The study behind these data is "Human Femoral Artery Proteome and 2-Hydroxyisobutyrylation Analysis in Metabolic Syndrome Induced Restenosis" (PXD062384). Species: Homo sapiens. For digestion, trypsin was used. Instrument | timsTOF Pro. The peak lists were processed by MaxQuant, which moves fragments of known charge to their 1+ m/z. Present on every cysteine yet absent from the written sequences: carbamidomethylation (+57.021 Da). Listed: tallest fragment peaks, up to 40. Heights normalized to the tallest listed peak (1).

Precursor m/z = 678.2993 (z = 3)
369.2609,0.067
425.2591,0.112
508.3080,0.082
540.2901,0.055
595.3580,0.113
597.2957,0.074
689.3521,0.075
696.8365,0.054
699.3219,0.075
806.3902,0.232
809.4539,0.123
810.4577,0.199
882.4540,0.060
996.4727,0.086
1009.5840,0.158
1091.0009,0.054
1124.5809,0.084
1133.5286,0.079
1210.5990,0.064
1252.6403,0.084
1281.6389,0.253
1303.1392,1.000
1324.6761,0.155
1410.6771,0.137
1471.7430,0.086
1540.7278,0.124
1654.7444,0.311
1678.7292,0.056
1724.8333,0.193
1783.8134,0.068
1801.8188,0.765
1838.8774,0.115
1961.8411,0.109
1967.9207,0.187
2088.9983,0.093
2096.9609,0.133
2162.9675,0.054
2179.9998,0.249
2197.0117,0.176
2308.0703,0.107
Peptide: ACFDEEASGFIHEDHLR (prob. 0.99)
Share of listed intensity explained: 35%
Bonds covered: 9 of 16
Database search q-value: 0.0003
Protein's organism: Homo sapiens
Observed mass: 2031.876 Da
Cleavage: one end was not made by the enzyme
Peak labels:
425.2591 y3
540.2901 y4
806.3902 y6
1210.5990 y10
1281.6389 y11
1410.6771 y12
1654.7444 y14
1801.8188 y15
1961.8411 y16
597.2957 y10-NH3^2+
696.8365 y12-H2O^2+
1783.8134 y15-H2O